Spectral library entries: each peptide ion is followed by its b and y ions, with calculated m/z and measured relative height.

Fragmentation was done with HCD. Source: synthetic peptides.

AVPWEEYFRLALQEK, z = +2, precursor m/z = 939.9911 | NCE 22
147.113: 20 y1
171.113: 10 b2
276.155: 40 y2
404.214: 50 y3
517.298: 50 y4
583.287: 10 b5
588.335: 20 y5
701.419: 20 y6
713.372: 10 y11^2
854.938: 1000 y13^2
857.520: 10 y7
866.938: 30 b14^2
1004.589: 20 y8
1167.652: 10 y9
1296.695: 30 y10
1362.684: 40 b11
1425.737: 10 y11
1475.768: 50 b12
1603.827: 20 b13
1708.869: 30 y13

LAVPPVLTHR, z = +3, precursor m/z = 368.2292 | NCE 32
175.119: 450 y1
185.128: 590 b2
284.197: 60 b3
312.178: 110 y2
313.193: 60 y5^2
361.719: 580 y6^2
381.250: 80 b4
410.245: 870 y7^2
413.226: 330 y3
478.302: 50 b5
526.310: 700 y4
625.378: 330 y5
722.431: 1000 y6
819.484: 120 y7

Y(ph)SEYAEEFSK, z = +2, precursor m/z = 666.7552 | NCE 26
147.113: 90 y1
234.145: 170 y2
331.069: 650 b2
381.213: 190 y3
460.112: 200 b3
510.256: 270 y4
545.240: 20 y9^2
623.175: 90 b4
639.298: 440 y5
694.212: 90 b5
710.336: 940 y6
823.255: 30 b6
873.399: 1000 y7
952.297: 30 b7
1002.441: 410 y8
1089.474: 210 y9

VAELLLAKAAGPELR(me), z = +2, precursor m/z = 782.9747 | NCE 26
171.113: 20 b2
189.135: 90 y1
300.155: 180 b3
302.219: 270 y2
413.239: 250 b4
428.256: 20 y8^2
520.317: 110 y10^2
526.324: 380 b5
528.314: 130 y4
576.859: 120 y11^2
585.336: 580 y5
633.401: 180 y12^2
639.408: 350 b6
656.373: 550 y6
697.922: 100 y13^2
710.445: 320 b7
727.410: 1000 y7
733.440: 70 y14^2
838.540: 70 b8
855.505: 700 y8
909.577: 360 b9
926.542: 760 y9
980.614: 330 b10
1037.635: 100 b11
1039.626: 520 y10
1152.710: 190 y11
1263.731: 150 b13
1376.815: 50 b14

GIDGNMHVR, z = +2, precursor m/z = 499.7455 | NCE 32
171.113: 230 b2
175.119: 160 y1
271.647: 30 y4^2
274.187: 130 y2
286.140: 60 b3
328.668: 30 y5^2
357.179: 140 y6^2
411.246: 160 y3
414.693: 200 y7^2
471.235: 30 y8^2
542.287: 150 y4
656.330: 120 y5
713.351: 390 y6
725.304: 20 b7
828.378: 1000 y7

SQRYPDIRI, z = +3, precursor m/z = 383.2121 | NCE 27
132.102: 30 y1
186.603: 70 b3^2
216.098: 70 b2
268.135: 80 b4^2
288.203: 330 y2
307.187: 130 y5^2
316.661: 20 b5^2
372.199: 320 b3
401.287: 1000 y3
466.769: 390 y7^2
516.314: 380 y4
530.799: 260 y8^2
535.262: 200 b4
613.367: 300 y5
747.342: 30 b6
776.430: 40 y6

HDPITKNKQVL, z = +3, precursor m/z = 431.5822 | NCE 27
132.102: 310 y1
231.170: 150 y2
232.119: 10 b4^2
253.093: 1000 b2
282.642: 20 b5^2
350.146: 80 b3
359.229: 30 y3
365.235: 30 y6^2
403.711: 20 b7^2
415.758: 60 y7^2
463.230: 280 b4
467.759: 210 b8^2
487.324: 30 y4
520.827: 310 y9^2
531.788: 330 b9^2
564.278: 100 b5
578.340: 90 y10^2
581.322: 320 b10^2
601.367: 160 y5
692.373: 30 b6
729.462: 110 y6
830.509: 120 y7
943.594: 20 y8

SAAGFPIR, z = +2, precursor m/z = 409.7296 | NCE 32
159.076: 540 b2
175.119: 160 y1
230.114: 60 b3
385.256: 480 y3
532.324: 130 y4
589.346: 690 y5
660.383: 1000 y6
731.420: 40 y7

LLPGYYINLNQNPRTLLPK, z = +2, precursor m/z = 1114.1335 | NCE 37
147.113: 230 y1
227.175: 110 b2
244.166: 1000 y2
357.250: 110 y3
571.381: 50 y5
707.376: 60 b6
727.482: 40 y6
824.535: 540 y7
938.578: 270 y8
992.554: 50 b17^2
1001.049: 60 y17^2
1066.637: 240 y9
1180.680: 600 y10
1293.764: 370 y11
1407.807: 940 y12
1520.891: 520 y13
1683.954: 240 y14
1757.933: 100 b15
1904.039: 80 y16